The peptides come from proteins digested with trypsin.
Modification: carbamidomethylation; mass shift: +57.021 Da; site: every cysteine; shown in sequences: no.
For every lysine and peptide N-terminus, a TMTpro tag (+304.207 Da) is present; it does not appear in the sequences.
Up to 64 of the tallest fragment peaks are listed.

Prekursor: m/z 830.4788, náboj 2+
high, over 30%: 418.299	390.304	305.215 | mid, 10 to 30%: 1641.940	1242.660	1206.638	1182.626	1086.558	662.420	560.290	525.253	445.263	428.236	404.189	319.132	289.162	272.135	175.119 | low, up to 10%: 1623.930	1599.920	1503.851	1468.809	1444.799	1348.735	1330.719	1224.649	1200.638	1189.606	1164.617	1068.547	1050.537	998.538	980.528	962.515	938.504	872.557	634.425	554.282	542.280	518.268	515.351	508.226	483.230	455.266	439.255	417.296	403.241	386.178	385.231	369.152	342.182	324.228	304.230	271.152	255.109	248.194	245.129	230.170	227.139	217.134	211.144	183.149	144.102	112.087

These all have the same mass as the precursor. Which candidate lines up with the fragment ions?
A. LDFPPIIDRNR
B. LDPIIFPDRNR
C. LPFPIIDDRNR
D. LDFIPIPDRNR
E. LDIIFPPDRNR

Candidate C, LPFPIIDDRNR. How many b and y ions does each candidate match? 6 for A, 6 for B, 10 for C, 6 for D and 6 for E.

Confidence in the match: near certain
Annotated peaks: 112.087 = Imm-R-NH3, 175.119 = y1, 183.149 = int. PI-CO, 211.144 = int. PI, 217.134 = int. PF-CO, 245.129 = int. PF, 271.152 = y2-H2O, 272.135 = y2-NH3, 289.162 = y2, 305.215 = tag ion, 324.228 = int. PII, 342.182 = int. PFP, 386.178 = int. DRN, 390.304 = a1, 418.299 = b1, 428.236 = y3-NH3, 439.255 = int. PIID, 445.263 = y3, 455.266 = int. PFPI, 515.351 = b2, 542.280 = y4-H2O, 554.282 = int. PIIDD, 560.290 = y4, 634.425 = a3, 662.420 = b3, 872.557 = b5, 980.528 = y8-H2O, 998.538 = y8, 1224.649 = y10-H2O, 1242.660 = y10, 1468.809 = b10-NH3